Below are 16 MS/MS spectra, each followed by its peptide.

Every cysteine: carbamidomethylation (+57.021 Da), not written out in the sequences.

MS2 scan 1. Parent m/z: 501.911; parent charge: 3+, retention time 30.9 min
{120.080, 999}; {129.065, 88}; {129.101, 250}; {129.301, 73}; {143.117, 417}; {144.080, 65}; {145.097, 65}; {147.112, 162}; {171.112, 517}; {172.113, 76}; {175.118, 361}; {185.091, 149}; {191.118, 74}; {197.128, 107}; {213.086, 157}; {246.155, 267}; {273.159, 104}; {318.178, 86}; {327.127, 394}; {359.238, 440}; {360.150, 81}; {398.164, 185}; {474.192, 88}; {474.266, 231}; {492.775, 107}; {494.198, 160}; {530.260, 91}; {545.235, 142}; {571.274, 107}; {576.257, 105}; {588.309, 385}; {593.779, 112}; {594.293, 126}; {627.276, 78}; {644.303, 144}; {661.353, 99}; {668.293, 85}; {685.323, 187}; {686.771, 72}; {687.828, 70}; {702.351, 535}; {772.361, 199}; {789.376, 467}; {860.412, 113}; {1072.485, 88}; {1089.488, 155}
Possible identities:
1) VAFPDNASNNDLAR [0.99]
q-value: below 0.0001
Matched peaks: 175.118 is y1 +R; 246.155 is y2 +A; 359.238 is y3 +L; 474.266 is y4 +D; 588.309 is y5 +N; 702.351 is y6 +N; 789.376 is y7 +S; 860.412 is y8 +A; 1089.488 is y10 +DN; 593.779 is y11 2+ +P; 171.112 is b2 +VA; 318.178 is b3 +F; 530.260 is b5 +PD; 644.303 is b6 +N; 571.274 is y5-NH3; 685.323 is y6-NH3; 772.361 is y7-NH3; 627.276 is b6-NH3; 143.117 is a2; 185.091 is PD-CO internal; 213.086 is PD internal; 327.127 is PDN internal; 398.164 is PDNA internal; 120.080 is immonium F; 172.113 is b2 13C

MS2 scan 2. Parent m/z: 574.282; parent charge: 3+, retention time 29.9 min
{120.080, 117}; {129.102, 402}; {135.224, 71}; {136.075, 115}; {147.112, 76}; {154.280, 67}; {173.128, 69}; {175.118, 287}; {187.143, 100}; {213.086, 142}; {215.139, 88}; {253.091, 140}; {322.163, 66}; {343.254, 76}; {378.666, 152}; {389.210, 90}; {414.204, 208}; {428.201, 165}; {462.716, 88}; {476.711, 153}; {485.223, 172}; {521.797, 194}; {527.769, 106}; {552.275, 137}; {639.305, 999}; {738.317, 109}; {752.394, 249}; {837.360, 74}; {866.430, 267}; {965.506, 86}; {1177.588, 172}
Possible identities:
1) HDYKPDVNISYVDR [0.99]
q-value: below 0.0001
Matched peaks: 175.118 is y1 +R; 389.210 is y3 +VD; 552.275 is y4 +Y; 639.305 is y5 +S; 752.394 is y6 +I; 866.430 is y7 +N; 965.506 is y8 +V; 1177.588 is y10 +PD; 253.091 is b2 +HD; 378.666 is b6 2+; 428.201 is b7 2+ +V; 485.223 is b8 2+ +N; 738.317 is b6-H2O; 476.711 is b8-NH3 2+; 213.086 is PD internal; 136.075 is immonium Y

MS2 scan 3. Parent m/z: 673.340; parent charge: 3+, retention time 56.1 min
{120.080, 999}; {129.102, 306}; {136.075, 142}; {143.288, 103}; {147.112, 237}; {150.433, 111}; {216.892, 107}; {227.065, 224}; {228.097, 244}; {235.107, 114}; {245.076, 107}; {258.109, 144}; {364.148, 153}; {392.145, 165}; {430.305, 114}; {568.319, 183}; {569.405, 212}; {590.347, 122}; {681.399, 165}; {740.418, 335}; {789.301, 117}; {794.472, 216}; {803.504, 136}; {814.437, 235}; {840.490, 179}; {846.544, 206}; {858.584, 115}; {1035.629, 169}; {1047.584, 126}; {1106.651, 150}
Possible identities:
1) [+42.0106]-SDFM[+15.9949]SNTAALQLLHNAVK [0.90]
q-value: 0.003
Matched peaks: 147.112 is y1 +K; 568.319 is y5; 681.399 is y6 +L; 1035.629 is y9 +LQL; 1106.651 is y10 +A; 740.418 is y14 2+; 245.076 is b2 +[+42.0106]-SD; 392.145 is b3 +F; 129.102 is y1-H2O; 227.065 is b2-H2O; 364.148 is a3; 120.080 is immonium F

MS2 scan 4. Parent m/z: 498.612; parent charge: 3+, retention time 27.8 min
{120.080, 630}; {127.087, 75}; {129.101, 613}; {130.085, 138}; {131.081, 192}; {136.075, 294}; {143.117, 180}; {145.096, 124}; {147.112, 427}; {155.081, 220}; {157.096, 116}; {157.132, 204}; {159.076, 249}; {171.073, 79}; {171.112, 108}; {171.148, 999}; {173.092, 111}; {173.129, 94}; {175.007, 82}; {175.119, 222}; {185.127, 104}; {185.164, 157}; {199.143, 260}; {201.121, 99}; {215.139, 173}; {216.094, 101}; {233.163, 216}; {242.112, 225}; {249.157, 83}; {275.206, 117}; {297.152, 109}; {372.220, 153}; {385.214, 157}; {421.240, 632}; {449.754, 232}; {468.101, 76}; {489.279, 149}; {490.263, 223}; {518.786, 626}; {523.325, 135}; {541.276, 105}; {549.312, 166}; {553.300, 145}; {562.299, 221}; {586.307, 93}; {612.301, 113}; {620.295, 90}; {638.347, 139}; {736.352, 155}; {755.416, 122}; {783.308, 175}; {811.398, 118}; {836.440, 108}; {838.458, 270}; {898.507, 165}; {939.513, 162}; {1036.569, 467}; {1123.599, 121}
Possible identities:
1) VVATSPTSIDTFKK [0.99]
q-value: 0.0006
Matched peaks: 147.112 is y1 +K; 275.206 is y2 +K; 523.325 is y4 +TF; 638.347 is y5 +D; 838.458 is y7 +SI; 939.513 is y8 +T; 1036.569 is y9 +P; 518.786 is y9 2+; 1123.599 is y10 +S; 562.299 is y10 2+; 199.143 is b2 +VV; 129.101 is y1-H2O; 130.085 is y1-NH3; 553.300 is y10-H2O 2+; 171.148 is a2; 143.117 is VA-CO internal; 145.096 is AT-CO internal; 155.081 is AT-H2O internal; 171.112 is VA internal; 173.092 is AT internal; 173.129 is SI-CO internal; 201.121 is SI internal; 120.080 is immonium F

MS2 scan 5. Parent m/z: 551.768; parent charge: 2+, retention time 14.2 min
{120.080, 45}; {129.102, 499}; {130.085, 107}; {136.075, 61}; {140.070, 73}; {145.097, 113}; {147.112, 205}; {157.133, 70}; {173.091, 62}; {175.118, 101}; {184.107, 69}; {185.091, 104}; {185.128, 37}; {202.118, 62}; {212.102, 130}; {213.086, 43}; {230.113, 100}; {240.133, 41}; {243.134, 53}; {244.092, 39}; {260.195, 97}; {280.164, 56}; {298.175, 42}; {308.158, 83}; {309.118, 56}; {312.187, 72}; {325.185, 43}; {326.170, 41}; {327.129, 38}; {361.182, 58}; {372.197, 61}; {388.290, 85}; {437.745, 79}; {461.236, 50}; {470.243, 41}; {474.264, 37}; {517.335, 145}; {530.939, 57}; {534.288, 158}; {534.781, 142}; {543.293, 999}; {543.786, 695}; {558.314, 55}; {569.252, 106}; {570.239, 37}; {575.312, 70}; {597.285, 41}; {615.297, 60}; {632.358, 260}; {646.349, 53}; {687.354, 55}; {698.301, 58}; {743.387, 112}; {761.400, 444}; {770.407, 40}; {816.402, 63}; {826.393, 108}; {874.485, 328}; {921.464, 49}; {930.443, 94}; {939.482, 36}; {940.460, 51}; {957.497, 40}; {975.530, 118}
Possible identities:
1) TANEEFVHR [0.90]
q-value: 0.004
Matched peaks: 175.118 is y1 +R; 558.314 is y4 +FVH; 687.354 is y5 +E; 816.402 is y6 +E; 930.443 is y7 +N; 173.091 is b2 +TA; 145.097 is a2; 120.080 is immonium F

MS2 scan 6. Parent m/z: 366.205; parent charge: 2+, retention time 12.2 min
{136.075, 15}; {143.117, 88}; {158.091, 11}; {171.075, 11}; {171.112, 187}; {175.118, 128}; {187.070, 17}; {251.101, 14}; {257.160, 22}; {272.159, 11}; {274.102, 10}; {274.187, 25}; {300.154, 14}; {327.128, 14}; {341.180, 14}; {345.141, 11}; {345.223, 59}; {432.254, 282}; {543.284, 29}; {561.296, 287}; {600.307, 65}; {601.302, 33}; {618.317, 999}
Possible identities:
1) LGESAVR [0.99]
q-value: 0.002
Matched peaks: 175.118 is y1 +R; 274.187 is y2 +V; 345.223 is y3 +A; 432.254 is y4 +S; 561.296 is y5 +E; 618.317 is y6 +G; 171.112 is b2 +LG; 300.154 is b3 +E; 158.091 is y1-NH3; 257.160 is y2-NH3; 543.284 is y5-H2O; 600.307 is y6-H2O; 143.117 is a2; 272.159 is a3; 187.070 is GE internal; 274.102 is GES internal; 345.141 is GESA internal

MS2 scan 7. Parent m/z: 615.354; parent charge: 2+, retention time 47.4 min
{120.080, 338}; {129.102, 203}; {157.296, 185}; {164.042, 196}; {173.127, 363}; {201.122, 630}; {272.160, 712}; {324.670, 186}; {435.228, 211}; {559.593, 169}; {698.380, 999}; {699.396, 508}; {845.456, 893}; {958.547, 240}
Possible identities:
1) SLAIFPAQINR [0.90]
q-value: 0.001
Matched peaks: 698.380 is y6; 845.456 is y7 +F; 958.547 is y8 +I; 201.122 is b2 +SL; 272.160 is b3 +A; 173.127 is a2; 120.080 is immonium F

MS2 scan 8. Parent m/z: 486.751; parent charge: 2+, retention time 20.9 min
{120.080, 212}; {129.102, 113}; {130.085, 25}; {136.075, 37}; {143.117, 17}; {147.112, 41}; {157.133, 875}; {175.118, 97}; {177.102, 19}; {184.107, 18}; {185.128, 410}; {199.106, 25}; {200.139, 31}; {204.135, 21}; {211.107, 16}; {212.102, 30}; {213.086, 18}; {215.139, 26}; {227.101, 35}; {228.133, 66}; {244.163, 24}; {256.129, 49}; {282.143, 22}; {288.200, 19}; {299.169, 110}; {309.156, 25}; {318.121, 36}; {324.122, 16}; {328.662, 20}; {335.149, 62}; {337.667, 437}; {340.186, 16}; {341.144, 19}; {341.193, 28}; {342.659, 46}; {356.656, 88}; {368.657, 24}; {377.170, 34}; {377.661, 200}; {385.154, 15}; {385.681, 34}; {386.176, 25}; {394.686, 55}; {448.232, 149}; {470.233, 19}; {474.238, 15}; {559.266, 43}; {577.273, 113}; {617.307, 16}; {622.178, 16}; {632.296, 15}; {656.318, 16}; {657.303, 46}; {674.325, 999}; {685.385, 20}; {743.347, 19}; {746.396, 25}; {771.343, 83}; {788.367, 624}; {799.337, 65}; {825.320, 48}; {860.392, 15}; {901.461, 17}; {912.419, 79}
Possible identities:
1) AINPEICR [0.99]
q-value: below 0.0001
Matched peaks: 175.118 is y1 +R; 335.149 is y2 +C; 448.232 is y3 +I; 577.273 is y4 +E; 674.325 is y5 +P; 337.667 is y5 2+; 788.367 is y6 +N; 394.686 is y6 2+; 185.128 is b2 +AI; 299.169 is b3 +N; 318.121 is y2-NH3; 559.266 is y4-H2O; 656.318 is y5-H2O; 657.303 is y5-NH3; 328.662 is y5-H2O 2+; 771.343 is y6-NH3; 385.681 is y6-H2O 2+; 386.176 is y6-NH3 2+; 282.143 is b3-NH3; 157.133 is a2; 184.107 is NP-CO internal; 199.106 is PE-CO internal; 200.139 is IN-CO internal; 212.102 is NP internal; 227.101 is PE internal; 228.133 is IN internal; 340.186 is PEI internal; 341.144 is NPE internal

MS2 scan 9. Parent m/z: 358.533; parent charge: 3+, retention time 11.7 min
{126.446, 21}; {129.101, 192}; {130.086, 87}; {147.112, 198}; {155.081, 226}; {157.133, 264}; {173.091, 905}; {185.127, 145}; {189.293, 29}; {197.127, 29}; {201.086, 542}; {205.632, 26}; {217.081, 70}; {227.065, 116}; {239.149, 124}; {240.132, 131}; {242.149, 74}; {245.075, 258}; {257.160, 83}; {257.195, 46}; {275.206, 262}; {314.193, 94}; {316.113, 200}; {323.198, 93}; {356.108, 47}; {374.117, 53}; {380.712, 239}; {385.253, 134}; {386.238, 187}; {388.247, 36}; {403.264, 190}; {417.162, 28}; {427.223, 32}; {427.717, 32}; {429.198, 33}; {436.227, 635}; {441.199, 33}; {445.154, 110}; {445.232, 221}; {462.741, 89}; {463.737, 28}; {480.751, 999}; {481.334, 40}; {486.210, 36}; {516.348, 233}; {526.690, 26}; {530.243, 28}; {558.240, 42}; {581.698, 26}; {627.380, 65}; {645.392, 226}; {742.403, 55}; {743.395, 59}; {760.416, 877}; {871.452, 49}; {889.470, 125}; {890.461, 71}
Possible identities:
1) IAEDEIQKK [0.99]
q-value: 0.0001
Matched peaks: 147.112 is y1 +K; 275.206 is y2 +K; 403.264 is y3 +Q; 516.348 is y4 +I; 645.392 is y5 +E; 323.198 is y5 2+; 760.416 is y6 +D; 380.712 is y6 2+; 445.232 is y7 2+ +E; 480.751 is y8 2+ +A; 185.127 is b2 +IA; 429.198 is b4 +ED; 558.240 is b5 +E; 129.101 is y1-H2O; 130.086 is y1-NH3; 257.195 is y2-H2O; 385.253 is y3-H2O; 386.238 is y3-NH3; 627.380 is y5-H2O; 314.193 is y5-H2O 2+; 742.403 is y6-H2O; 743.395 is y6-NH3; 871.452 is y7-H2O; 436.227 is y7-H2O 2+; 157.133 is a2; 530.243 is a5; 173.091 is AE-CO internal; 201.086 is AE internal; 217.081 is ED-CO internal; 227.065 is ED-H2O internal; 242.149 is IQ internal; 245.075 is ED internal; 257.160 is QK internal; 316.113 is AED internal; 356.108 is EDE-H2O internal; 374.117 is EDE internal; 445.154 is AEDE internal

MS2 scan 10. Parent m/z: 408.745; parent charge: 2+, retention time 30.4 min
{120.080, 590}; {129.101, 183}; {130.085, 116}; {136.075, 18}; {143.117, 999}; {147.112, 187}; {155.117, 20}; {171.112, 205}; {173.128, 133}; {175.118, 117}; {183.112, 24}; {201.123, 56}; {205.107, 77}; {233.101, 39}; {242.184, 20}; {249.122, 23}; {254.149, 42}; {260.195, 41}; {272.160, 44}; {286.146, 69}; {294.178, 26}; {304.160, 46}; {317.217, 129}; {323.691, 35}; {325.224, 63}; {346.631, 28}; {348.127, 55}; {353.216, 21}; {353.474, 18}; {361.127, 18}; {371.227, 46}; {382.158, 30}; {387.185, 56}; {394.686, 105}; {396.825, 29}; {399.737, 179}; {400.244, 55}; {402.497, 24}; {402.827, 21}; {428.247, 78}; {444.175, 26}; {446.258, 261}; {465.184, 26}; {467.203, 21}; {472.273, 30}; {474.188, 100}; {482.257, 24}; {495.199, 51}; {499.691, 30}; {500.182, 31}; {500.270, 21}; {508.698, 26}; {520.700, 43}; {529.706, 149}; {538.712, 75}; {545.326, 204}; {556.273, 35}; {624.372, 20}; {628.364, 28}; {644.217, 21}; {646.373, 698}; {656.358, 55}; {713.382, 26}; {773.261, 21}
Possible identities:
1) GLTVEGLK [0.99]
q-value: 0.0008
Matched peaks: 147.112 is y1 +K; 260.195 is y2 +L; 317.217 is y3 +G; 446.258 is y4 +E; 545.326 is y5 +V; 646.373 is y6 +T; 323.691 is y6 2+; 171.112 is b2 +GL; 272.160 is b3 +T; 371.227 is b4 +V; 500.270 is b5 +E; 129.101 is y1-H2O; 130.085 is y1-NH3; 242.184 is y2-H2O; 428.247 is y4-H2O; 628.364 is y6-H2O; 254.149 is b3-H2O; 353.216 is b4-H2O; 482.257 is b5-H2O; 143.117 is a2; 472.273 is a5; 399.737 is parent-H2O 2+; 173.128 is TV-CO internal; 183.112 is TV-H2O internal; 201.123 is TV internal; 387.185 is TVEG internal

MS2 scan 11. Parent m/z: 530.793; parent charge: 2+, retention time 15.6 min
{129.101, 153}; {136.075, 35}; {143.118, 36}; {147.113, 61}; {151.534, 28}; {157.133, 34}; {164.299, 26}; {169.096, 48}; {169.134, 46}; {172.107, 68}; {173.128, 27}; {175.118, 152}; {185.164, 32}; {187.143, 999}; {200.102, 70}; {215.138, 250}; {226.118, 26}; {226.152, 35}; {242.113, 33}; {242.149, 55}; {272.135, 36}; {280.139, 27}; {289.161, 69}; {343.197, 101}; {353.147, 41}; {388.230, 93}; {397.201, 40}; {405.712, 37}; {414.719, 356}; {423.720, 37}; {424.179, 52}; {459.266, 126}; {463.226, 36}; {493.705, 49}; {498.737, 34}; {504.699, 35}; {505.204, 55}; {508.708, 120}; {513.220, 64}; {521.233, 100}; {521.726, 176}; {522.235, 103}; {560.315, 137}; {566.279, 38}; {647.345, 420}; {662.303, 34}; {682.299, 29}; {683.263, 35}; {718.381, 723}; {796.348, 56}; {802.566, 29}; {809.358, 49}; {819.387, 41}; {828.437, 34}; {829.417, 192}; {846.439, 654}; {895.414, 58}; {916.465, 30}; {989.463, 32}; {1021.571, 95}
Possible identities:
1) TLQASTAVNR [0.99]
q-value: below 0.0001
Matched peaks: 175.118 is y1 +R; 289.161 is y2 +N; 388.230 is y3 +V; 459.266 is y4 +A; 560.315 is y5 +T; 647.345 is y6 +S; 718.381 is y7 +A; 846.439 is y8 +Q; 423.720 is y8 2+; 215.138 is b2 +TL; 343.197 is b3 +Q; 272.135 is y2-NH3; 828.437 is y8-H2O; 829.417 is y8-NH3; 414.719 is y8-H2O 2+; 187.143 is a2; 172.107 is QA-CO internal; 200.102 is QA internal; 242.149 is LQ internal

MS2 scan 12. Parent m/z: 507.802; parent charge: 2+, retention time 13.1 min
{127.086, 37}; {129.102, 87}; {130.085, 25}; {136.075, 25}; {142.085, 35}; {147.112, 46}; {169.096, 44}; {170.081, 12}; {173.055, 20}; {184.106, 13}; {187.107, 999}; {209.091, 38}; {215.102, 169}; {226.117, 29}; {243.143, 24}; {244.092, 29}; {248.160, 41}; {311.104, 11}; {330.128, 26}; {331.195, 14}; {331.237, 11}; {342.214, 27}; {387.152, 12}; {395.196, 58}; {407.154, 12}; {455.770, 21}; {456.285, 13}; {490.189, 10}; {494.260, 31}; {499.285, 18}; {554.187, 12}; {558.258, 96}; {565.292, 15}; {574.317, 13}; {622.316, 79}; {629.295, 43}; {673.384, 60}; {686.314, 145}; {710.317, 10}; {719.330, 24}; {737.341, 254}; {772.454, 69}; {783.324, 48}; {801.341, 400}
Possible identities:
1) NKVVQDAIK [0.90]
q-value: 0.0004
Matched peaks: 147.112 is y1 +K; 331.237 is y3 +AI; 574.317 is y5 +QD; 673.384 is y6 +V; 772.454 is y7 +V; 243.143 is b2 +NK; 342.214 is b3 +V; 129.102 is y1-H2O; 130.085 is y1-NH3; 226.117 is b2-NH3; 499.285 is parent-NH3 2+

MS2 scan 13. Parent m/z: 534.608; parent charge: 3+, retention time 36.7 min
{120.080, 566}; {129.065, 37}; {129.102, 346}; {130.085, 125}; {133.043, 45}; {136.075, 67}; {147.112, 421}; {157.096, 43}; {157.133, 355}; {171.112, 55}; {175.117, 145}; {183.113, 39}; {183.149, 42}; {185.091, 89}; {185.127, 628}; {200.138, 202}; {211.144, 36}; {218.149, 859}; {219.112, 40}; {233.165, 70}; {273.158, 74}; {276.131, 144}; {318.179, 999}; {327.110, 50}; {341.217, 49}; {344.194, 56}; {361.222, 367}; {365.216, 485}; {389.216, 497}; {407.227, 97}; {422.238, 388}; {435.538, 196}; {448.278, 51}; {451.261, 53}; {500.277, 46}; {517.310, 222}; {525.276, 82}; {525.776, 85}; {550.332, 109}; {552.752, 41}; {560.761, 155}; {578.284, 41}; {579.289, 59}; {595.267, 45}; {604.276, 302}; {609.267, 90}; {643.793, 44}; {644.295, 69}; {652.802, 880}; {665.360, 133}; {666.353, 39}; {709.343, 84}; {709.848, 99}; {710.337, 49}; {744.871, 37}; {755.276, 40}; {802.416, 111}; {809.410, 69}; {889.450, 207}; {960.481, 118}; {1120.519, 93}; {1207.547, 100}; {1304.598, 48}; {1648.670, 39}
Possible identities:
1) IALPSCASHDVYLR [0.99]
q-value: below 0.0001
Matched peaks: 175.117 is y1 +R; 451.261 is y3 +YL; 550.332 is y4 +V; 665.360 is y5 +D; 802.416 is y6 +H; 889.450 is y7 +S; 960.481 is y8 +A; 1120.519 is y9 +C; 560.761 is y9 2+; 1207.547 is y10 +S; 604.276 is y10 2+; 1304.598 is y11 +P; 652.802 is y11 2+; 435.538 is y11 3+; 709.343 is y12 2+ +L; 744.871 is y13 2+ +A; 185.127 is b2 +IA; 595.267 is y10-H2O 2+; 643.793 is y11-H2O 2+; 644.295 is y11-NH3 2+; 157.133 is a2; 133.043 is immonium C(cam); 136.075 is immonium Y; 709.848 is y12 2+ 13C

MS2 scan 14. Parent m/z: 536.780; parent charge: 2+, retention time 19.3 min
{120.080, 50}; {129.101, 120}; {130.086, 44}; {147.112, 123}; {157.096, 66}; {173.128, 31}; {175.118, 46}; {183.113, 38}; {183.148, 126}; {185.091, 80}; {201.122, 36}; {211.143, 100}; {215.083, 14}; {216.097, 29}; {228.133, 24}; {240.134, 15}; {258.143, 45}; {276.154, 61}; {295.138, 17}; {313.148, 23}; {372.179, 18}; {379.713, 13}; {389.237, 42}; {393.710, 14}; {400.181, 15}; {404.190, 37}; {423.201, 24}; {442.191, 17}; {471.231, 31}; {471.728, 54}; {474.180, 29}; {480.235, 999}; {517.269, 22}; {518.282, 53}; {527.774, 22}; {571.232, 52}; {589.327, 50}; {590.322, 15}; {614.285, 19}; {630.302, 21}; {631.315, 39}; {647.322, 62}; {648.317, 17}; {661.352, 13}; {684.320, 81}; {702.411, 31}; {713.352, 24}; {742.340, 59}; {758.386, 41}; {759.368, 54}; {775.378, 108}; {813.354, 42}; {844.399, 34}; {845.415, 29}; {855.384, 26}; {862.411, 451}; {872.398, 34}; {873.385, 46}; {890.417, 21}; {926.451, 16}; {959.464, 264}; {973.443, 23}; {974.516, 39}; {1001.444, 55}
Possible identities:
1) LPSQEEIEK [0.99]
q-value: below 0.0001
Matched peaks: 147.112 is y1 +K; 276.154 is y2 +E; 389.237 is y3 +I; 518.282 is y4 +E; 647.322 is y5 +E; 775.378 is y6 +Q; 862.411 is y7 +S; 959.464 is y8 +P; 480.235 is y8 2+; 211.143 is b2 +LP; 684.320 is b6; 926.451 is b8 +IE; 129.101 is y1-H2O; 130.086 is y1-NH3; 258.143 is y2-H2O; 844.399 is y7-H2O; 423.201 is y7-NH3 2+; 471.231 is y8-H2O 2+; 183.148 is a2; 527.774 is parent-H2O 2+; 157.096 is PS-CO internal; 185.091 is PS internal; 216.097 is SQ internal; 295.138 is PSQ-H2O internal; 313.148 is PSQ internal; 442.191 is PSQE internal; 474.180 is SQEE internal; 571.232 is PSQEE internal

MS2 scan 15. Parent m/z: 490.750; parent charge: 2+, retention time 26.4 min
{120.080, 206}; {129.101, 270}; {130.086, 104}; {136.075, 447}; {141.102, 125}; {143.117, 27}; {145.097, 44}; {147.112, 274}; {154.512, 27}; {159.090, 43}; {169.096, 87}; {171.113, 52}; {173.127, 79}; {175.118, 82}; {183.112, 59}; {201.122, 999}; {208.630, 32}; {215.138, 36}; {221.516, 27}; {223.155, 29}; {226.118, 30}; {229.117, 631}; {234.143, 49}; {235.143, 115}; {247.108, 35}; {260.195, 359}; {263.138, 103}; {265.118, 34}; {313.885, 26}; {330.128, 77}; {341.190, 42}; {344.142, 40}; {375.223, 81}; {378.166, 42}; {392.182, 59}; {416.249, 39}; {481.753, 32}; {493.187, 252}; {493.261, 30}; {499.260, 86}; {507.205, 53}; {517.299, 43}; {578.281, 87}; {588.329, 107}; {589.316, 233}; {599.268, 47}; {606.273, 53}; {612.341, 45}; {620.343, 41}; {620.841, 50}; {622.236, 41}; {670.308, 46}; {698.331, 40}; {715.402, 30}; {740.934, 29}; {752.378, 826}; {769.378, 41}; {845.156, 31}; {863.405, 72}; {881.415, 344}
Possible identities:
1) VEYVDDIK [0.99]
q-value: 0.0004
Matched peaks: 147.112 is y1 +K; 260.195 is y2 +I; 375.223 is y3 +D; 589.316 is y5 +VD; 752.378 is y6 +Y; 881.415 is y7 +E; 229.117 is b2 +VE; 392.182 is b3 +Y; 606.273 is b5 +VD; 129.101 is y1-H2O; 130.086 is y1-NH3; 863.405 is y7-H2O; 201.122 is a2; 578.281 is a5; 235.143 is YV-CO internal; 263.138 is YV internal; 330.128 is VDD internal; 344.142 is DDI internal; 378.166 is YVD internal; 493.187 is YVDD internal; 507.205 is EYVD internal; 136.075 is immonium Y

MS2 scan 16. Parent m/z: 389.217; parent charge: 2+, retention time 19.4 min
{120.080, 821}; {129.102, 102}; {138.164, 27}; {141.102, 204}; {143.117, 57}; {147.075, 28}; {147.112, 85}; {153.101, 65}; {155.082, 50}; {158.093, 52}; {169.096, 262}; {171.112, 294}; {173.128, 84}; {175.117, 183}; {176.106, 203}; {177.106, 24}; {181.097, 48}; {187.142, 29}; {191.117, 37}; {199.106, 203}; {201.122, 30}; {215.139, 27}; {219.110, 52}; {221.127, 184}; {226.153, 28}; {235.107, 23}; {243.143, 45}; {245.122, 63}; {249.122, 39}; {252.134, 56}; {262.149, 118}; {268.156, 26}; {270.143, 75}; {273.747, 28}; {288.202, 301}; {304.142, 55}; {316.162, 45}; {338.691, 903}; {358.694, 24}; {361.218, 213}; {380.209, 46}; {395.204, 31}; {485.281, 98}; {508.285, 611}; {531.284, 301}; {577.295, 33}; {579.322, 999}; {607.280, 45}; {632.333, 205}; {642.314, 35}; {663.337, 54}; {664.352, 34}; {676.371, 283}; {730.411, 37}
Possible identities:
1) TPAFVSR [0.99]
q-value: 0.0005
Matched peaks: 175.117 is y1 +R; 262.149 is y2 +S; 361.218 is y3 +V; 508.285 is y4 +F; 579.322 is y5 +A; 676.371 is y6 +P; 338.691 is y6 2+; 199.106 is b2 +TP; 270.143 is b3 +A; 158.093 is y1-NH3; 245.122 is y2-NH3; 181.097 is b2-H2O; 252.134 is b3-H2O; 171.112 is a2; 380.209 is parent-H2O 2+; 141.102 is PA-CO internal; 169.096 is PA internal; 191.117 is AF-CO internal; 219.110 is AF internal; 316.162 is PAF internal; 120.080 is immonium F

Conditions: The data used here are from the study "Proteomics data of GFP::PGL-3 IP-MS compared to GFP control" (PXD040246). The sample was obtained from Caenorhabditis elegans. The sample: material: embryos; treatment: heat stress (26 °C); extract: GFP-Trap immunoprecipitation. Digestion protease: trypsin. Instrument used: Orbitrap Exploris 480. Fragmentation used: HCD.